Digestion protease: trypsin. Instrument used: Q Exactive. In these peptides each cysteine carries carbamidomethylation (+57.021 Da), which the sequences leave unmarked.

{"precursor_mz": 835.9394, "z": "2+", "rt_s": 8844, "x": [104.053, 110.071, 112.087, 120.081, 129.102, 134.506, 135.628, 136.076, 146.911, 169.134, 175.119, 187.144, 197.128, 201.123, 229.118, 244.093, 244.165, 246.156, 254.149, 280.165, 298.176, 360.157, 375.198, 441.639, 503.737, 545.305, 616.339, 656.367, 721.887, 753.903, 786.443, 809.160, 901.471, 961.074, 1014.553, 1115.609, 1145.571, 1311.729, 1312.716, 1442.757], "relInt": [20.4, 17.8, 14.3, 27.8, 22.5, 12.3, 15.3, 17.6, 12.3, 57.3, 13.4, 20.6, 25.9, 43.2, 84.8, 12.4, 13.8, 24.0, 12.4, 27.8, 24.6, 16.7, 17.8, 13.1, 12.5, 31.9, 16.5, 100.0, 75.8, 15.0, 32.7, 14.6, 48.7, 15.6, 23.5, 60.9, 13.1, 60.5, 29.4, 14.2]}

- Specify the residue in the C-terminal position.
  That is arginine (R).

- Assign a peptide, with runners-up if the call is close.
  VEMPVTIDAVAGLEAR
Confidence: firm, 99%

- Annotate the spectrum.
  104.053 → M immonium
112.087 → R-NH3 immonium
169.134 → int(PV-CO)
175.119 → y1
197.128 → int(PV)
201.123 → a2
229.118 → b2
246.156 → y2
280.165 → int(PVT-H2O)
298.176 → int(PVT)
360.157 → b3
375.198 → y3
545.305 → y5
616.339 → y6
656.367 → y13++
721.887 → y14++
786.443 → y8
901.471 → y9
1014.553 → y10
1115.609 → y11
1311.729 → y13
1442.757 → y14

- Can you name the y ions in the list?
  y1, y2, y3, y5, y6, y8, y9, y10, y11, y13 and y14.

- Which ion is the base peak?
  Assignment for m/z 656.367: y13++, i.e. the last 13 residues (PVTIDAVAGLEAR), charge 2+.

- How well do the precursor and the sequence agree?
  m/z calculated: 835.9427. Resulting error: -4.0 ppm.

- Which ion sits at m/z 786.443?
  Identity of m/z 786.443: y8 - the last 8 residues (AVAGLEAR), charge 1+.